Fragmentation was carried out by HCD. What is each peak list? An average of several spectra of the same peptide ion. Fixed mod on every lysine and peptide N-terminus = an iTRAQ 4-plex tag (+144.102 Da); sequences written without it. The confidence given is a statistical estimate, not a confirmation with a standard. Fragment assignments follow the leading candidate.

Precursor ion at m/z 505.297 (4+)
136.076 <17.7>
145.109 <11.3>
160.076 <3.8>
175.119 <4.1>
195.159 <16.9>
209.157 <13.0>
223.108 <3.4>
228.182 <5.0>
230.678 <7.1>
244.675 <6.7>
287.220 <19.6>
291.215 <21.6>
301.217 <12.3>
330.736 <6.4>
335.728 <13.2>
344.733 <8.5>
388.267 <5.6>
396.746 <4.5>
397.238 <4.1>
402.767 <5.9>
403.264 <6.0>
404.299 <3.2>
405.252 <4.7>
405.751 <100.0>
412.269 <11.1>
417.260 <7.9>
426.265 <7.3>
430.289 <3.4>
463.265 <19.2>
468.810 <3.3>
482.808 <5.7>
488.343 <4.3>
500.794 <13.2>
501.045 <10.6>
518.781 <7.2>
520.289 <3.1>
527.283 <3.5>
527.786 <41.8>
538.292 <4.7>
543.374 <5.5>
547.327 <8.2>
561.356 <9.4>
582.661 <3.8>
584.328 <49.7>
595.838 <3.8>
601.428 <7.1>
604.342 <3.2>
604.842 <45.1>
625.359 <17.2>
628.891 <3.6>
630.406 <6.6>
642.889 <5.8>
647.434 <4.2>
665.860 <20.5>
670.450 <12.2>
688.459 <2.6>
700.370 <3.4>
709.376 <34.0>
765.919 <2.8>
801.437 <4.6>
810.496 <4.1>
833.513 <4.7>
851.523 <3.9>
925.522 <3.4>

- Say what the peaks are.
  [(136.076, "imm Y"), (145.109, "tag ion"), (209.157, "b1²⁺"), (244.675, "b2²⁺"), (291.215, "y1"), (301.217, "b3²⁺"), (335.728, "b4-H2O²⁺"), (344.733, "b4²⁺"), (396.746, "y5-H2O²⁺"), (397.238, "y5-NH3²⁺"), (405.751, "y5²⁺"), (417.260, "b5-H2O²⁺"), (426.265, "b5²⁺"), (430.289, "y2-NH3"), (463.265, "y6²⁺"), (482.808, "b6²⁺"), (488.343, "b2"), (500.794, "p-H2O⁴⁺"), (501.045, "p-NH3⁴⁺"), (518.781, "y7-H2O²⁺"), (520.289, "int(YSLR)"), (527.786, "y7²⁺"), (543.374, "y3-NH3"), (547.327, "b7²⁺"), (584.328, "y8²⁺"), (595.838, "b8-H2O²⁺"), (601.428, "b3"), (604.842, "b8²⁺"), (630.406, "y4-NH3"), (647.434, "y4"), (665.860, "y9²⁺"), (670.450, "b4-H2O"), (688.459, "b4"), (700.370, "y10-H2O²⁺"), (709.376, "y10²⁺"), (765.919, "y11²⁺"), (801.437, "y12²⁺"), (810.496, "y5"), (833.513, "b5-H2O"), (851.523, "b5"), (925.522, "y6")]

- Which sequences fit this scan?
  KALSYLEDYSLRK
ID confidence: 99%

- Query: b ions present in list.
  b1, b2, b3, b4, b5, b6, b7 and b8.

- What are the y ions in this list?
  y1, y4, y5, y6, y7, y8, y9, y10, y11 and y12.